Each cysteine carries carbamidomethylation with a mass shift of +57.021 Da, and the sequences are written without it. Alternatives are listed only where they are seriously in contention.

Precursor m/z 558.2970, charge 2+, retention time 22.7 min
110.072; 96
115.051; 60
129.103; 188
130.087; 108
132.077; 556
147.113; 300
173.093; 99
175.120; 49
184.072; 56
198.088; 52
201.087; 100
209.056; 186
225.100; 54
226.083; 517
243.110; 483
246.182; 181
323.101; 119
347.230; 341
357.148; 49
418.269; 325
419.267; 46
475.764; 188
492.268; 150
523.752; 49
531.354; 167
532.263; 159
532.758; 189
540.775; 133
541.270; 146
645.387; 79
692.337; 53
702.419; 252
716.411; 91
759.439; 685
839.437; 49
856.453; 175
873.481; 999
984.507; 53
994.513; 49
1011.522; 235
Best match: NQNGGNLATVK
Probability: 0.99
Modified residues: none
Precursor error: +5.7 ppm
Matched intensity: 67%
From protein: Complement component C1q receptor (CD93, Q9NPY3)
Organism: Homo sapiens
Neutral mass: 1114.579 Da
Residues whose order the peaks leave open: N1-Q2
Fragment assignments: int GG 115.051 | y1-H2O 129.103 | y1-NH3 130.087 | y1 147.113 | int AT 173.093 | b2-H2O 225.100 | b2-NH3 226.083 | b2 243.110 | y2 246.182 | y3 347.230 | b3 357.148 | y4 418.269 | y10-H2O++ 492.268 | y5 531.354 | y6 645.387 | y7 702.419 | y8 759.439 | y9-NH3 856.453 | y9 873.481 | y10-NH3 984.507

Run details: Sample origin: Homo sapiens. How were the ions fragmented? By HCD.